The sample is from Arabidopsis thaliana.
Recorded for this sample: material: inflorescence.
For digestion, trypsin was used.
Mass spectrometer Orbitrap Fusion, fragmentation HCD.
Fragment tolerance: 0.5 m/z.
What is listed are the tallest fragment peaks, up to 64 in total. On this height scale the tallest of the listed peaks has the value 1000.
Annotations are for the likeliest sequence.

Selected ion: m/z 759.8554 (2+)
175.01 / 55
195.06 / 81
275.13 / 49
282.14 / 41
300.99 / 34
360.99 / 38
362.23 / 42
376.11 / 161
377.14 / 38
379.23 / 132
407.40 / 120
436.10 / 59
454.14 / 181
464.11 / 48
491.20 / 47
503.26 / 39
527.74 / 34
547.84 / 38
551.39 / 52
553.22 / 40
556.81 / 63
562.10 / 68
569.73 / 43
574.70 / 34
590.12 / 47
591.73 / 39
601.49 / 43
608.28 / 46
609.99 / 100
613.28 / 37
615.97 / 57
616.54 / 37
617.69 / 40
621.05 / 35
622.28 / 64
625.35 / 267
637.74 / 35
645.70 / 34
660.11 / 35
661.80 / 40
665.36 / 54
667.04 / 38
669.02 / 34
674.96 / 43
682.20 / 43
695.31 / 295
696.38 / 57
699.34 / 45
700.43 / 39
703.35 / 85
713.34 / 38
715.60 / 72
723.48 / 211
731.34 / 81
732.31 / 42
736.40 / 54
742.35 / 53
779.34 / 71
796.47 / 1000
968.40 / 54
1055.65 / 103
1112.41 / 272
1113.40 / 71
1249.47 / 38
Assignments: y1 +R = 175.01 | y3 +NS = 376.11 | y4 +D = 491.20 | y5 +A = 562.10 | y6 +H = 699.34 | y7 +P = 796.47 | y9 +GD = 968.40 | y10 +S = 1055.65 | y11 +G = 1112.41 | y11++ = 556.81 | y12 +H = 1249.47 | y12++ = 625.35 | y13++ +V = 674.96 | y14++ +G = 703.35 | b4 = 407.40 | b6 +GS = 551.39 | b7 +G = 608.28 | b8 +D = 723.48 | y7-NH3 = 779.34 | a4 = 379.23 | a8 = 695.31 | y3 isotope = 377.14 | y11 isotope = 1113.40
Leading candidate: IGVHGSGDPHADNSR
Probability correct: 99%
Modifications: none
Chemical formula: C61H95N23O23
Calculated monoisotopic mass: 1517.6971 Da
Mass error: -0.6 ppm
Bonds covered: 13 of 14
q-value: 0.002
Stretches of unproven order: N13-S14